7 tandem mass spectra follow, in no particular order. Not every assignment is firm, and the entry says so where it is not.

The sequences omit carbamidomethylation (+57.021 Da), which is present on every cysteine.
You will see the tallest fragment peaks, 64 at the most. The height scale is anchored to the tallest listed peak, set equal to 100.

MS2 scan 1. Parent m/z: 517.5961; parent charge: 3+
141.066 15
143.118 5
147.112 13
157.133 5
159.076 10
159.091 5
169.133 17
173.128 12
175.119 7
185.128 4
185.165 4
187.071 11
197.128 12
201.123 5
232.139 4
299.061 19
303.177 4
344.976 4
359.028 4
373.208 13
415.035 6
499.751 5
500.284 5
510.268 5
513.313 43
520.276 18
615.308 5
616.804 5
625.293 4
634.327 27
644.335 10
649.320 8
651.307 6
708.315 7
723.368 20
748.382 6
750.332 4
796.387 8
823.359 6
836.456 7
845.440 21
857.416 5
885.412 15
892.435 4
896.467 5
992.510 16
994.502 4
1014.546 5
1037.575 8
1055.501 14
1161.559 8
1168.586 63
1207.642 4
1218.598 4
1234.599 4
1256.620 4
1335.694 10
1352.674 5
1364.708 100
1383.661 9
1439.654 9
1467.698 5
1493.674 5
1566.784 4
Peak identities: none made
Putative IDs: no confident match
Measured neutral mass: 1549.766 Da

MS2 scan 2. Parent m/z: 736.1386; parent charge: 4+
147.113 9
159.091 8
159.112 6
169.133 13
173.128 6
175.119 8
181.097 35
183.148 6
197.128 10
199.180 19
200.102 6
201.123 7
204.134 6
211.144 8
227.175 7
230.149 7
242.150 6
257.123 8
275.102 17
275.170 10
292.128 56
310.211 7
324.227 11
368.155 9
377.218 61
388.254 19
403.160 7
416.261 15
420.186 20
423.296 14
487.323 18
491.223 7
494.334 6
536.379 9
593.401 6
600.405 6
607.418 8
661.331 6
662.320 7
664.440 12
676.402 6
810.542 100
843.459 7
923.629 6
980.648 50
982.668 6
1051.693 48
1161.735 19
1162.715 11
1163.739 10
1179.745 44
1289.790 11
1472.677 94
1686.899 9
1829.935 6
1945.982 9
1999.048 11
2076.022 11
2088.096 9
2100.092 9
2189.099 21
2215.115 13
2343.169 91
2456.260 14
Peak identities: none made
Putative IDs: unidentified
Measured neutral mass: 2940.525 Da

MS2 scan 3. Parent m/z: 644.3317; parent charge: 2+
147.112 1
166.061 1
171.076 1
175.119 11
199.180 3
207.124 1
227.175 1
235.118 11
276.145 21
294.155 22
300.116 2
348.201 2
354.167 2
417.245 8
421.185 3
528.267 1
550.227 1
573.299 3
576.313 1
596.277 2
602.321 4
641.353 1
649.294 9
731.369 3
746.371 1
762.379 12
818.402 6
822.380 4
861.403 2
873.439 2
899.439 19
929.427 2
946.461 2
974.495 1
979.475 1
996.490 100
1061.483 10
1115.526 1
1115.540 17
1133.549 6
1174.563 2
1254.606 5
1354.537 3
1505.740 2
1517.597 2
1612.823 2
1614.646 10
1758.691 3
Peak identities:
  175.12 y1
  199.18 a2
  227.18 b2
  602.32 y5
  731.37 y6
  818.40 y7
  929.43 y8-17
  946.46 y8
  1061.48 y9
  1174.56 y10
Putative IDs:
* ILDQSEAEK(fo)AR | 40%
Measured neutral mass: 1286.649 Da

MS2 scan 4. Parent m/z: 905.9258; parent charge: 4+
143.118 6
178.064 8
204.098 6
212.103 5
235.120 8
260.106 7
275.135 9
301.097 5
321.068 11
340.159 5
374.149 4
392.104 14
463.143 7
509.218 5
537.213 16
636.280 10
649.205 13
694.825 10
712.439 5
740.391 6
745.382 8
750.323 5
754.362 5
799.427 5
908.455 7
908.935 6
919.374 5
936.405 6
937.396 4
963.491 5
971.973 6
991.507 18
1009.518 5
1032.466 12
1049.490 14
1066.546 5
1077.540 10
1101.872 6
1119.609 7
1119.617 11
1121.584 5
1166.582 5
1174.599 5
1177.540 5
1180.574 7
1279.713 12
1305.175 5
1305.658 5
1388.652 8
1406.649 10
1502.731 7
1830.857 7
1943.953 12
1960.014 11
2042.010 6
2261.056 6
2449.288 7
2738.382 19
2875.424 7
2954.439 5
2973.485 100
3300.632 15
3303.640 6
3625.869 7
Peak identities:
  143.12 immonium K(ac)
  321.07 b2
  340.16 int PQN
  374.15 int CAAA
  392.10 b3
  463.14 b4
  649.21 b6
  712.44 y6
  991.51 y24^3
  1279.71 y11
  1305.18 y21^2
  2449.29 y20
  2738.38 y22
  2875.42 y23
  2954.44 y24-18
  3300.63 y28
Putative IDs:
* CCAAADPHECYAKVFDEFK(ac)PLVEEPQNLIK | 20%
* CCAAADPHECYAK(ac)VFDEFKPLVEEPQNLIK | 15%
The peaks do not settle the modification site.
Measured neutral mass: 3619.674 Da

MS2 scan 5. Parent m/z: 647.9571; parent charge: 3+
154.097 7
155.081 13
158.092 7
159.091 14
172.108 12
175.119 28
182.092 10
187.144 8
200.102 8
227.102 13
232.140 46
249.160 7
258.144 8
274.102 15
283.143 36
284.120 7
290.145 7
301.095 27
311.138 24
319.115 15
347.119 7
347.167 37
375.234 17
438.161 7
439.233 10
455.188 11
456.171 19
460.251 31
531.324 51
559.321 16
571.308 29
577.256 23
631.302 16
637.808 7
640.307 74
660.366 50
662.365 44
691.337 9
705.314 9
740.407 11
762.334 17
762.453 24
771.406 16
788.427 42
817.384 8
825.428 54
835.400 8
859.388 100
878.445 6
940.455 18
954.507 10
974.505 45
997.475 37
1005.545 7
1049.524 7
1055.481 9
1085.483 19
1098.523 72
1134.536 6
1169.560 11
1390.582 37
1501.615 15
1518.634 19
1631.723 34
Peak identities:
  158.09 y1-17
  175.12 y1
  283.14 a2
  290.15 y2
  311.14 b2
  577.26 y5
  705.31 y6
  762.33 y7
  859.39 y8
  1085.48 y10
  1390.58 y13
  1501.62 y14-17
  1518.63 y14
  1631.72 y15
Putative IDs:
* FYLQGPEPEPGQGTEDR and a sodium ion in place of a proton (+21.982 Da), position not fixed by the fragments | 90%
Source protein: Laminin subunit alpha-5 (LAMA5, O15230)
Residues: 2764-2780
Measured neutral mass: 1940.849 Da

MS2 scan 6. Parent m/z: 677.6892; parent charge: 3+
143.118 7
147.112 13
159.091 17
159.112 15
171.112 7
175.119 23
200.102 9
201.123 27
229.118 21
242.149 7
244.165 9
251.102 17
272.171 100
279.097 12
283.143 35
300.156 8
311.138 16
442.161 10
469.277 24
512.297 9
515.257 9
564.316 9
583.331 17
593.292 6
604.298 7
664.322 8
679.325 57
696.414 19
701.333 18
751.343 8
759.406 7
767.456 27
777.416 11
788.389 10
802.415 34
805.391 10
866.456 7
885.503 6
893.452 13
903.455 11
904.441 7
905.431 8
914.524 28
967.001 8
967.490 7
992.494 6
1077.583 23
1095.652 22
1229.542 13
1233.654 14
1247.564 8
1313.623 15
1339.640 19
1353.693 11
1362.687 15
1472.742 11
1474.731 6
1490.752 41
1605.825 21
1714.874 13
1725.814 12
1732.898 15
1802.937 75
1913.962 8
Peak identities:
  175.12 y1
  201.12 a2
  229.12 b2
  300.16 b3
  751.34 y6
  802.42 y13^2
  866.46 y14^2
  893.45 y7
  1233.65 y10
  1362.69 y11
  1472.74 y12-18
  1490.75 y12
  1714.87 y14-17
  1802.94 y15
  1913.96 y16-18
Putative IDs:
* VEAQLQELQVK(me)FNEGER | 85%
Explained intensity: 29%
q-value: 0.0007
Source protein: Myosin-9 (MYH9, P35579)
Residues: 1250-1266
Measured neutral mass: 2030.046 Da
Order taken from the database: V1-E2, L8-V10, F12-E16

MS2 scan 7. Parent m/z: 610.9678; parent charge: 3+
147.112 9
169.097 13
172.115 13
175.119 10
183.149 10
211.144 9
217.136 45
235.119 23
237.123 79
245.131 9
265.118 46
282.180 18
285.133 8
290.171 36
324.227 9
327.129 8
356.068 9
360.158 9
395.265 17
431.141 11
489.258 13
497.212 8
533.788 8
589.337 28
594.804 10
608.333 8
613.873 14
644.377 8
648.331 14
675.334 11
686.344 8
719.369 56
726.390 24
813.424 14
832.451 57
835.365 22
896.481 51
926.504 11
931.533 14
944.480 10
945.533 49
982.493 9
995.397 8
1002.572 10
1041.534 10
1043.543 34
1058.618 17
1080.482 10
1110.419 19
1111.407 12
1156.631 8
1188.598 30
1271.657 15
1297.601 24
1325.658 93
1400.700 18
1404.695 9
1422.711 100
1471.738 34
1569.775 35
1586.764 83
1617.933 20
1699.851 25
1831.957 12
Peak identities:
  147.11 y1
  217.14 a2
  245.13 b2
  290.17 y2
  360.16 b3
  431.14 int DAED
  944.48 y8
  1043.54 y9
  1156.63 y10
  1271.66 y11
  1400.70 y12
  1471.74 y13
  1586.76 y14
  1699.85 y15
Putative IDs:
* MLDAEDIVNTARPDE(me)K | 85%
Explained intensity: 24%
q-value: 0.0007
Source protein: Alpha-actinin-4 (ACTN4, O43707)
Residues: 240-255
Measured neutral mass: 1829.882 Da
Order taken from the database: N9-D14

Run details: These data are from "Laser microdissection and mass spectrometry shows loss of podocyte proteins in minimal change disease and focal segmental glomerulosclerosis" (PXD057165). Taxon: Homo sapiens. enzyme=trypsin. The instrument was Q Exactive.